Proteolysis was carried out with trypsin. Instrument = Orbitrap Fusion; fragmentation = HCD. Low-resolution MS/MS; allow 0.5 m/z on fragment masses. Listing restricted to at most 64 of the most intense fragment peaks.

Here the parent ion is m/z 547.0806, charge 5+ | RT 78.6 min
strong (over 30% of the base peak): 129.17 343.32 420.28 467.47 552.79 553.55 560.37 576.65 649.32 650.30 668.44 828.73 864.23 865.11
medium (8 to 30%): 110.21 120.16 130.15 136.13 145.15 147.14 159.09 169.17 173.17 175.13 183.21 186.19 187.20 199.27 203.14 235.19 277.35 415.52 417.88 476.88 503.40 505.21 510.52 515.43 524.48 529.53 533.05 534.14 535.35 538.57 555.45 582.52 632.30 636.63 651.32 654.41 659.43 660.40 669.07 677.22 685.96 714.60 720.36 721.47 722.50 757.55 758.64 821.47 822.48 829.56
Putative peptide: NVKPVHQMLHSVGLDALATANDMNR (firm)
Formula: C115H191N37O36S2 | Monoisotopic mass: 2730.3694 Da | Explained intensity: 41% | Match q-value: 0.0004 | Precursor neutral mass: 2730.367 Da
Peaks accounted for:
* 110.21 = immonium H
* 145.15 = y(2)^2
* 175.13 = y(1)
* 186.19 = a(2)
* 420.28 = y(3)
* 503.40 = y(9)^2
* 524.48 = b(9)^2
* 535.35 = y(4)
* 552.79 = b(15)^3
* 576.65 = b(16)^3
* 632.30 = y(5)-17
* 636.63 = b(11)^2
* 649.32 = y(5)
* 650.30 = y(5) M+1
* 685.96 = b(12)^2
* 714.60 = b(13)^2
* 720.36 = y(6)
* 821.47 = y(7)
* 822.48 = y(7) M+1
* 828.73 = b(15)^2
* 864.23 = b(16)^2